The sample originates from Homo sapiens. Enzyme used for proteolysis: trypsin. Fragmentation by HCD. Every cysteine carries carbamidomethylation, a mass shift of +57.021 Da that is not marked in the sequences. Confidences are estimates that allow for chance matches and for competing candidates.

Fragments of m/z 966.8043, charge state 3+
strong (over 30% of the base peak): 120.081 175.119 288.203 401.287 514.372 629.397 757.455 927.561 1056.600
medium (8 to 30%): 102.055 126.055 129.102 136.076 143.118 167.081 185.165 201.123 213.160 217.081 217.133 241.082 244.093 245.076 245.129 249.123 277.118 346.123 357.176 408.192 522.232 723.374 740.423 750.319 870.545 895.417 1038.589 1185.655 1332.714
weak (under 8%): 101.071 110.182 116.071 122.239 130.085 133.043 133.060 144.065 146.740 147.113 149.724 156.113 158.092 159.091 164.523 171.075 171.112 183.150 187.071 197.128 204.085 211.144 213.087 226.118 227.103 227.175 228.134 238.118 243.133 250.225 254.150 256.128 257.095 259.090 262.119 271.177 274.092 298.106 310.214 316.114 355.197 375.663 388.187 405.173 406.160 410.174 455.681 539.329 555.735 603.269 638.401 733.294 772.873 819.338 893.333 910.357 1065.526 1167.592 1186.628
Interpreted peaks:
927.561 y8
120.081 imm F
757.455 y6
175.119 y1
401.287 y3
1056.600 y9
514.372 y4
288.203 y2
629.397 y5
245.129 int(PF)
870.545 y7
1185.655 y10
185.165 a2
277.118 int(EF)
136.076 imm Y
217.081 int(TD)
245.076 int(DE)
249.123 int(EF-CO)
217.133 int(PF-CO)
213.160 b2
522.232 int(PFYN)
102.055 imm E
201.123 int(VT)
143.118 int(GI-CO)
408.192 int(PFY)
740.423 y6-NH3
244.093 int(QD)
1332.714 y11
357.176 int(IQD)
1038.589 y9-H2O
346.123 int(TDE)
171.112 int(GI)
271.177 y2-NH3
227.175 int(II)
310.214 b3
133.043 imm C(cam)
158.092 y1-NH3
316.114 int(EEG)
187.071 int(EG)
197.128 int(VP)
406.160 int(EFE)
101.071 imm Q
Proposed sequence: IVPFYNGGNCVTDEFEEGIQDIILR
Confidence: 99%
PTMs: only the fixed ones; Theoretical neutral mass: 2897.3906 Da; Mass error: +0.2 ppm; Explained intensity: 76%; Organism: Homo sapiens; Order not shown by the fragments: I1-V2, F4-E14